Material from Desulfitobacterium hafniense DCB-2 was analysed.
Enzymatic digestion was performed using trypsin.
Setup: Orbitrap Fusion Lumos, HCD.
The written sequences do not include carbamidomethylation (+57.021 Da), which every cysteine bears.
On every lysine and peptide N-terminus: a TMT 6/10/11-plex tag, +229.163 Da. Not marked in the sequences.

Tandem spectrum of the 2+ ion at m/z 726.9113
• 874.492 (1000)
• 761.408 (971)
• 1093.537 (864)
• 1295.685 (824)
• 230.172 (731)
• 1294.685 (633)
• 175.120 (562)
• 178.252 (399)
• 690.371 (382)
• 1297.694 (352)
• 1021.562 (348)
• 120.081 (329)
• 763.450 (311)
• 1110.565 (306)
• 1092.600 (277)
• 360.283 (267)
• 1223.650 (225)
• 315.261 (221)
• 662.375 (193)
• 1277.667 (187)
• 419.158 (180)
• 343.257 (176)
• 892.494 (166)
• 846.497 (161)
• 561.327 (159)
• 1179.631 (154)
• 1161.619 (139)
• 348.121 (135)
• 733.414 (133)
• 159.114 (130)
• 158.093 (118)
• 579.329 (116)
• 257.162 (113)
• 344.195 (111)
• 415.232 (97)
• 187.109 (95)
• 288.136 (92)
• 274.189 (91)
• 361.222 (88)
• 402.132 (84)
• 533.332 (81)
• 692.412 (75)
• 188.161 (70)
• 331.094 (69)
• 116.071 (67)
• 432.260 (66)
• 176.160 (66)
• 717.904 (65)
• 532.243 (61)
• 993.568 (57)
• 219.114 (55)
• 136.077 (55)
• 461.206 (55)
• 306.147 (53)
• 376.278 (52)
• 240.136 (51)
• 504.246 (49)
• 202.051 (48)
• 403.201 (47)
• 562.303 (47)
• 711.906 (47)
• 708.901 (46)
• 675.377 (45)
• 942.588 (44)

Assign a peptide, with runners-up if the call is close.
- LW[Dioxidation]EAIFASVR (fairly high)

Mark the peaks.
Imm-F 120.081 | y1-NH3 158.093 | int(SV-CO) 159.114 | y1 175.120 | int(SV) 187.109 | int(FA) 219.114 | whole tag 230.172 | y2-NH3 257.162 | y2 274.189 | int(FAS-H2O) 288.136 | int(FAS) 306.147 | a1 315.261 | b1 343.257 | y3-NH3 344.195 | int(W[Dioxidation]E) 348.121 | y3 361.222 | y4-NH3 415.232 | int(W[Dioxidation]EA) 419.158 | y4 432.260 | int(W[Dioxidation]EAI) 532.243 | a2 533.332 | b2 561.327 | y5-NH3 562.303 | y5 579.329 | a3 662.375 | b3 690.371 | y6 692.412 | precursor-H2O++ 717.904 | a4 733.414 | b4 761.408 | y7 763.450 | a5 846.497 | b5 874.492 | y8 892.494 | a6 993.568 | b6 1021.562 | b7 1092.600 | y9-NH3 1093.537 | y9 1110.565 | b8-H2O 1161.619 | b8 1179.631

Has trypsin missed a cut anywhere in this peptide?
The peptide contains none.